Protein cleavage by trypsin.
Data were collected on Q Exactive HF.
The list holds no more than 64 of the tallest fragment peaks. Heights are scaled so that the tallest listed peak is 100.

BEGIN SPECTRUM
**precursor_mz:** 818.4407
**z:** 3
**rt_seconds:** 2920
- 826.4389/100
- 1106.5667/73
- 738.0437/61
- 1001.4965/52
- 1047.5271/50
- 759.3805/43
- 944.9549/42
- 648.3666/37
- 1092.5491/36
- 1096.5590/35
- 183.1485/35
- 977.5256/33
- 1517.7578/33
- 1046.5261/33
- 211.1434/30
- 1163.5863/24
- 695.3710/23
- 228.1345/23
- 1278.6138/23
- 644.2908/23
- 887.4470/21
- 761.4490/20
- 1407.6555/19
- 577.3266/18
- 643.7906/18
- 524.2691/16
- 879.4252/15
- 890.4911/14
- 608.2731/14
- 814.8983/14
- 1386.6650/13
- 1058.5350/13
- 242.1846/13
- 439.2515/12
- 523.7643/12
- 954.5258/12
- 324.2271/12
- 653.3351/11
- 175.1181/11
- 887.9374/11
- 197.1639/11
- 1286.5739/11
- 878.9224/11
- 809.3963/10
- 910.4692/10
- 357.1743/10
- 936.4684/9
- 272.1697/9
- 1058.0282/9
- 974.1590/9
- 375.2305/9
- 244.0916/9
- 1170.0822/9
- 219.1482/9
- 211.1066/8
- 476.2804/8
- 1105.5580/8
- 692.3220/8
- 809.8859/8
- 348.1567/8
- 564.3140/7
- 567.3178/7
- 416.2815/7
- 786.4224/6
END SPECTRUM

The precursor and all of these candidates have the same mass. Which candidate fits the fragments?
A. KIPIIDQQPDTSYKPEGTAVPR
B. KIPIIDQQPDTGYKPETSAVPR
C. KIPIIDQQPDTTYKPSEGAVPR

Choice A (KIPIIDQQPDTSYKPEGTAVPR). The b and y ions that match come to 13 for A, 11 for B and 11 for C.

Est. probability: 98%
Ions assigned: 175.12 y1, 242.18 b2, 272.17 y2, 324.23 internal IPI, 357.17 internal IDQ, 439.25 internal PIID, 653.34 y12 2+, 692.32 internal PDTSYK, 695.37 internal PIIDQQ, 738.04 y20 3+, 759.38 y14 2+, 814.90 y15-NH3 2+, 826.44 y8, 878.92 y16-NH3 2+, 879.43 y16-NH3 2+ M+1, 887.45 y16 2+, 944.95 y17 2+, 954.53 y9, 1001.50 y18 2+, 1058.03 y19 2+, 1058.54 y19 2+ M+1, 1106.57 y20 2+, 1517.76 y14